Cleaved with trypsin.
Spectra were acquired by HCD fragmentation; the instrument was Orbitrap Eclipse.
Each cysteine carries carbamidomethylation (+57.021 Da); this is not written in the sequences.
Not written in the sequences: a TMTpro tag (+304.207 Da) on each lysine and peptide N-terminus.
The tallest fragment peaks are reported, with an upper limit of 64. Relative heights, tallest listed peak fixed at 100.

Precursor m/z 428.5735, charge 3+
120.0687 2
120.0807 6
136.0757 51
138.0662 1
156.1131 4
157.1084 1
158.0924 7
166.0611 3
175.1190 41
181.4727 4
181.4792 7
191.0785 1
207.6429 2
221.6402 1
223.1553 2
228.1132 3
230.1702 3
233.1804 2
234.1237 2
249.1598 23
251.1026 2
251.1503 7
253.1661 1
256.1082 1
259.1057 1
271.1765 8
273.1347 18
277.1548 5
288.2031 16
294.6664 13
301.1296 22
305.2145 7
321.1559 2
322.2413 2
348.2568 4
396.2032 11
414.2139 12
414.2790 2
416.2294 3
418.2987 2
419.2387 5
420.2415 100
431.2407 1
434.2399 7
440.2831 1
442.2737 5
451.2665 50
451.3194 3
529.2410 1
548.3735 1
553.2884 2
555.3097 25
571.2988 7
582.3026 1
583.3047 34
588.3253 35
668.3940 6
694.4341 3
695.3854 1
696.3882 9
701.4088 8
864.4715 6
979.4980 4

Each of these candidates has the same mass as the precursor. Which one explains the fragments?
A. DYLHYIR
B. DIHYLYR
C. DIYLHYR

Select A (DYLHYIR). b and y ions with a match: 10 for A, 5 for B and 7 for C.

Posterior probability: 0.99
Peak annotations: Y immonium 136.0757; y1-18 157.1084; y1-17 158.0924; y1 175.1190; internal-LH-28 223.1553; internal-YL-28 249.1598; internal-LH 251.1503; y2-17 271.1765; internal-HY-28 273.1347; internal-YL 277.1548; y2 288.2031; y4^2+ 294.6664; internal-HY 301.1296; cleaved tag 305.2145; internal-YLH 414.2139; b1 420.2415; y3-17 434.2399; y3 451.2665; y4-17 571.2988; b2 583.3047; y4 588.3253; a3 668.3940; b3 696.3882; y5 701.4088; y6 864.4715